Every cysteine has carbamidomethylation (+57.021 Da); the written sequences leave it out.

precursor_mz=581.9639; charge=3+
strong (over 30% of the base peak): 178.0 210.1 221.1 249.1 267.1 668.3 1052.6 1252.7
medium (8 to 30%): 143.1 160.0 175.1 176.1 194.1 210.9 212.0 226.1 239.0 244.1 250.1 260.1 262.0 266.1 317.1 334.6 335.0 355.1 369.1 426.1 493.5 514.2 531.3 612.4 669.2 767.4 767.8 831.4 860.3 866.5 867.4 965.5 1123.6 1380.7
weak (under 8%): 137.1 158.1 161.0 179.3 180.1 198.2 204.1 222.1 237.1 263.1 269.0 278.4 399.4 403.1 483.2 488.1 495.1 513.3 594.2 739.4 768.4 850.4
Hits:
#1 EHPQEASVVVHQVER, firm
Calculated mass: 1742.8700 Da | Error: -0.1 ppm | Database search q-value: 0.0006 | Observed mass: 1742.870 Da | Residues the ladder does not order: E1-H2, V13-E14
Peak assignments: [(158.1, "y_1-NH3"), (175.1, "y_1"), (249.1, "b_2-H2O"), (266.1, "y_4++"), (267.1, "b_2"), (334.6, "y_5++"), (403.1, "y_3"), (483.2, "y_8++"), (493.5, "y_13+++"), (513.3, "y_4-H2O"), (514.2, "y_4-NH3"), (531.3, "y_4"), (668.3, "y_5"), (669.2, "y_5 13C"), (739.4, "y_13++"), (767.4, "y_6"), (866.5, "y_7"), (867.4, "y_7 13C"), (965.5, "y_8"), (1052.6, "y_9"), (1123.6, "y_10"), (1252.7, "y_11"), (1380.7, "y_12")]

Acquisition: Digestion was done with trypsin. The fragments were produced by HCD. The fragment scans are low resolution (about ±0.5 m/z).